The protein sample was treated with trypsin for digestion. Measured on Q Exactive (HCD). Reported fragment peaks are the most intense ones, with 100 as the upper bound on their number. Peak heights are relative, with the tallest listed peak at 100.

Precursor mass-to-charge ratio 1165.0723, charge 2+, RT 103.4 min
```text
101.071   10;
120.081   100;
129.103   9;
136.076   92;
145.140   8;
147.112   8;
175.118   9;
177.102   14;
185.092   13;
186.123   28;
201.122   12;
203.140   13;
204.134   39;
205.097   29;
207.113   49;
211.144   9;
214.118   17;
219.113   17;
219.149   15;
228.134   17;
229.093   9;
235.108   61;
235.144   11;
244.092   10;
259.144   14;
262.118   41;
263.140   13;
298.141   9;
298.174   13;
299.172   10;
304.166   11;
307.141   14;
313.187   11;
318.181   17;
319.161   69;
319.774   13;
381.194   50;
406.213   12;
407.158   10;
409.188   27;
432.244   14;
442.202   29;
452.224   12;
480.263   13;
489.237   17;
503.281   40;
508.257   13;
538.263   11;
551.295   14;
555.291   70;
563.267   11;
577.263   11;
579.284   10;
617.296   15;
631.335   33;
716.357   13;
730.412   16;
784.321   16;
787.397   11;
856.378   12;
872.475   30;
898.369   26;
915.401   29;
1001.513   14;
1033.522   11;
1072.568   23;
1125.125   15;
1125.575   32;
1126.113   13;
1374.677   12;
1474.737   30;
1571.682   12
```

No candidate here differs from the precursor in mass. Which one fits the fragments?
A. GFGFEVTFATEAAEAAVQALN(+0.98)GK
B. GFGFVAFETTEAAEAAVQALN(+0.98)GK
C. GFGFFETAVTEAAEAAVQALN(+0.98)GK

B, sequence GFGFVAFETTEAAEAAVQALN(+0.98)GK. Matched b and y ions by option: 13 for A, 16 for B and 13 for C.

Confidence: almost certain, 99%
Matched peaks: imm F = 120.081, y3 = 319.161, a4 = 381.194, b3 = 262.118, y5 = 503.281, y2 = 204.134, y6 = 631.335, y12-H2O = 1125.575, y9 = 872.475, y15 = 1474.737, b2 = 205.097, y2-H2O = 186.123, b4 = 409.188, y11 = 1072.568, internal FVA = 318.181, y7 = 730.412, y10 = 1001.513, a2 = 177.102, y4 = 432.244, a6 = 551.295, a5 = 480.263, b5 = 508.257, internal QAL = 313.187, internal GFV = 304.166, imm Q = 101.071, b6 = 579.284, internal AVQ = 299.172, y1-H2O = 129.103, y1 = 147.112